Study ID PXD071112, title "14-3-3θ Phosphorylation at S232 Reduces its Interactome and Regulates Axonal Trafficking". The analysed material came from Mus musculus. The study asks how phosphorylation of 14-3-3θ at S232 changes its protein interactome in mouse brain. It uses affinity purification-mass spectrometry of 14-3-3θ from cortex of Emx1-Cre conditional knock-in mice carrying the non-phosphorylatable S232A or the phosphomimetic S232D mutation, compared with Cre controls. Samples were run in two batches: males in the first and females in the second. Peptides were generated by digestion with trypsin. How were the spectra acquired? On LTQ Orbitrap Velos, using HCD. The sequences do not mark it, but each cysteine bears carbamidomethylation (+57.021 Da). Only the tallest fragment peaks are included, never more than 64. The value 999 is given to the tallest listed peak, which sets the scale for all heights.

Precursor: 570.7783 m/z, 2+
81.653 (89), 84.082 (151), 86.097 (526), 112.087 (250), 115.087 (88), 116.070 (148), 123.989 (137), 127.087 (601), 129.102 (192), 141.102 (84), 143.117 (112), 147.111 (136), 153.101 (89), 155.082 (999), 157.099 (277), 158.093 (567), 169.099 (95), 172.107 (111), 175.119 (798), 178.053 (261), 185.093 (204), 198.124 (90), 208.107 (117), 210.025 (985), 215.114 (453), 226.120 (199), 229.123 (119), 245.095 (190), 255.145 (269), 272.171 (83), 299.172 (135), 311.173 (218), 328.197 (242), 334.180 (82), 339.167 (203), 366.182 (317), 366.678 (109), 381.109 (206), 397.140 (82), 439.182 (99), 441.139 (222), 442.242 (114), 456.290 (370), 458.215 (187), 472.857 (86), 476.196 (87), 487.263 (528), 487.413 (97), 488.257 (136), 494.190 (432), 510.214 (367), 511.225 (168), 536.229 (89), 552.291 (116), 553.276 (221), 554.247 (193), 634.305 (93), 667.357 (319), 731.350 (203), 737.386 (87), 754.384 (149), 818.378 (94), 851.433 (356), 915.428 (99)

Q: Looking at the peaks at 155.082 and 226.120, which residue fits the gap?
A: A gap of 71.038 fits alanine (A), residue mass 71.037.

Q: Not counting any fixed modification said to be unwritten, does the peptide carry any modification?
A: Yes, specifically oxidation on M7.

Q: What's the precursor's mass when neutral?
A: 1139.542 Da, from (m/z − 1.00728) × 2.

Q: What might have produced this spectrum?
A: GPAPSPM(+15.99)PQSR
How sure: almost certain
Close rivals: nothing close

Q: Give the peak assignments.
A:
y(1): 175.119
y(4): 487.263
y(5): 634.305
y(6): 731.350
y(6)++: 366.182
y(7): 818.378
y(8): 915.428
y(8)++: 458.215
b(2): 155.082
b(3): 226.120
y(1)-NH3: 158.093
y(6)-CH4SO: 667.357
y(6)-CH4SO++: 334.180
y(7)-CH4SO: 754.384
y(8)-CH4SO: 851.433
b(3)-H2O: 208.107
a(2): 127.087
a(3): 198.124
imm R-NH3: 112.087

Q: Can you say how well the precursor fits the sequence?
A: Against the calculated m/z of 570.7769, the error is +2.4 ppm.

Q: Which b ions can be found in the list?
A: b2 and b3.